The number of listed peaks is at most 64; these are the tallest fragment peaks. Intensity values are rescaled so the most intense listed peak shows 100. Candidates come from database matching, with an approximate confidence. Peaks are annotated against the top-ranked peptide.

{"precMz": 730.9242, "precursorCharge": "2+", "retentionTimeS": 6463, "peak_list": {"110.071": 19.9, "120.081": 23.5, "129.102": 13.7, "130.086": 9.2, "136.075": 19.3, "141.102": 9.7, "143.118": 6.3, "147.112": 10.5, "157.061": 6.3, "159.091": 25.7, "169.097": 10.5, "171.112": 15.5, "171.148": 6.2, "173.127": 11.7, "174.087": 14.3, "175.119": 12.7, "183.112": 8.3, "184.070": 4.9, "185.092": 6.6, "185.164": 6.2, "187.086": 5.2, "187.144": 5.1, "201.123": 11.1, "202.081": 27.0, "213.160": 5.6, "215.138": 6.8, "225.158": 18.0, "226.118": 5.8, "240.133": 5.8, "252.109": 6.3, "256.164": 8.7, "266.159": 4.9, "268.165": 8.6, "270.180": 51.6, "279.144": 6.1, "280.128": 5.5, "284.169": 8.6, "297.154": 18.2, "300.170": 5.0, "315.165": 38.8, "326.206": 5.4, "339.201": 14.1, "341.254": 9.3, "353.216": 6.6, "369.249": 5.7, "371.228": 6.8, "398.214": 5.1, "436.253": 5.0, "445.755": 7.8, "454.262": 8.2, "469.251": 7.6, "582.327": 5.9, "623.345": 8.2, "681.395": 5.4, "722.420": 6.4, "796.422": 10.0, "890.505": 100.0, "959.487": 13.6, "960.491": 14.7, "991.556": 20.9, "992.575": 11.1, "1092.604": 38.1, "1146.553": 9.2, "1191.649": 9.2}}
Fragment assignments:
y1 +R: 175.12
y5: 623.35
y6 +V: 722.42
y8 +PA: 890.51
y8^2: 445.76
y9 +T: 991.56
y10 +T: 1092.60
b2 +LG: 171.11
b3 +V: 270.18
b4 +V: 369.25
a2: 143.12
a4: 341.25
int GVV: 256.16
int PAV: 268.17
int PAVA: 339.20
Imm-Y: 136.08
Top hit: LGVVTTPAVAYLTR (prob. 99%)
Chemical formula: C67H113N17O19
Calculated monoisotopic mass: 1459.8399 Da
Precursor error: -4.1 ppm
Intensity explained: 40%
Bond coverage: 8 of 13
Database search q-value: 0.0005
Order not shown by the fragments: L1-G2, P7-A8, A10-T13

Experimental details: The sample was digested using trypsin. Which instrument and fragmentation? Q Exactive and HCD.